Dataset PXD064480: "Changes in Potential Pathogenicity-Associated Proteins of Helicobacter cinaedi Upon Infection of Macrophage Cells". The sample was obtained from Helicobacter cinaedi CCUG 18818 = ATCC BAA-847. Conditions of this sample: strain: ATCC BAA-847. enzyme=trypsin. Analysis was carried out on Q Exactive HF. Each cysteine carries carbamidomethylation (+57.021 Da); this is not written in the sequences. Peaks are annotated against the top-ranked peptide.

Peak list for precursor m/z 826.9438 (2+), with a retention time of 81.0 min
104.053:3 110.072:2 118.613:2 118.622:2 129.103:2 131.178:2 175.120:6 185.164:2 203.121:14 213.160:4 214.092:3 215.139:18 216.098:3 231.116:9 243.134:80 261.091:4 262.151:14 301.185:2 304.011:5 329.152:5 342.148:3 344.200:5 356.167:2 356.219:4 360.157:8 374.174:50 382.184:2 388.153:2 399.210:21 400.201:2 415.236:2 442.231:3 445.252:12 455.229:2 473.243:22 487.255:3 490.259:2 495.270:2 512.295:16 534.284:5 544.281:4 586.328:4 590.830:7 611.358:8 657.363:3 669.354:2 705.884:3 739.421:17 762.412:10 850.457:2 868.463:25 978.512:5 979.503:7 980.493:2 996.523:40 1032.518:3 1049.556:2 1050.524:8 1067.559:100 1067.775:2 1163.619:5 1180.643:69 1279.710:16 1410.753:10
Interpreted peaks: 175.120 y1; 262.151 y2; 399.210 y3; 512.295 y4; 611.358 y5; 739.421 y6; 868.463 y7; 996.523 y8; 1067.559 y9; 534.284 y9++; 1180.643 y10; 590.830 y10++; 1279.710 y11; 1410.753 y12; 705.884 y12++; 243.134 b2; 374.174 b3; 473.243 b4; 586.328 b5; 657.363 b6; 382.184 y3-NH3; 495.270 y4-NH3; 850.457 y7-H2O; 978.512 y8-H2O; 979.503 y8-NH3; 1049.556 y9-H2O; 1050.524 y9-NH3; 1163.619 y10-NH3; 356.167 b3-H2O; 455.229 b4-H2O; 215.139 a2; 185.164 internal VI-CO; 203.121 internal MV-CO; 213.160 internal VI; 231.116 internal MV; 261.091 internal EM; 342.148 internal EMV-H2O; 344.200 internal MVI; 360.157 internal EMV; 415.236 internal MVIA; 442.231 internal IAQE; 104.053 imm(M); 110.072 imm(H)
Candidate: LEMVIAQEQVLHSR [high, 99%]
Molecular formula: C71H121N21O22S | Calculated monoisotopic mass: 1651.8716 Da | Matched intensity: 89% | Bond coverage: 12 of 13 | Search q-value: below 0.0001 | Protein's organism: Helicobacter cinaedi | Precursor neutral mass: 1651.873 Da